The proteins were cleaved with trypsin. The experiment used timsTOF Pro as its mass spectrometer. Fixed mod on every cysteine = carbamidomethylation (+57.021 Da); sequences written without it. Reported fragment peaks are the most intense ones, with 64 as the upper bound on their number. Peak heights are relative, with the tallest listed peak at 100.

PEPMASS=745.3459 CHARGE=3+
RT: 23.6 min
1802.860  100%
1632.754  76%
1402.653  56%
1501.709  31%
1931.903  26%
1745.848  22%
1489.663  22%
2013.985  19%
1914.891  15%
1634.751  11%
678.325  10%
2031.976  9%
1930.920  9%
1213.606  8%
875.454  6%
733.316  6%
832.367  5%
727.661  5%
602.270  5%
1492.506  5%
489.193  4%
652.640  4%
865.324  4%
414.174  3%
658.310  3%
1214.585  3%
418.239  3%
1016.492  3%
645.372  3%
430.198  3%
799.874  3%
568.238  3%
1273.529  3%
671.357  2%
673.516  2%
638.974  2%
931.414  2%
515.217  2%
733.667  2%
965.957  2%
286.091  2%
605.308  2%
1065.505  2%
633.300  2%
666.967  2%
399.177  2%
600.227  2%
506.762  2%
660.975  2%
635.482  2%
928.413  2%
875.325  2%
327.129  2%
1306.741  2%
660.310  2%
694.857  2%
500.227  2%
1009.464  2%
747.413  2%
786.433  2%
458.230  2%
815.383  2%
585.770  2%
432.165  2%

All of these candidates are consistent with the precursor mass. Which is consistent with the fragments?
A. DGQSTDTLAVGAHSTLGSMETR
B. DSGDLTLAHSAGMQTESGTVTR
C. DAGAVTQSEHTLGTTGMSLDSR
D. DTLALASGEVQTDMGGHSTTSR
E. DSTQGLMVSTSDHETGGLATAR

Candidate E. Per candidate, the matched b and y ions number 2 for A, 2 for B, 0 for C, 2 for D and 19 for E.

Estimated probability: 0.99
Fragment ions:
| m/z | ion |
|---|---|
| 418.239 | y4 |
| 432.165 | b4 |
| 489.193 | b5 |
| 506.762 | y10 2+ |
| 602.270 | b6 |
| 645.372 | y7 |
| 658.310 | y13 2+ |
| 733.316 | b7 |
| 875.454 | y9 |
| 965.957 | y19 2+ |
| 1016.492 | y20 2+ |
| 1214.585 | y12 |
| 1402.653 | y14 |
| 1501.709 | y15 |
| 1632.754 | y16 |
| 1745.848 | y17 |
| 1802.860 | y18 |
| 1930.920 | y19 |
| 2013.985 | y20-H2O |
| 2031.976 | y20 |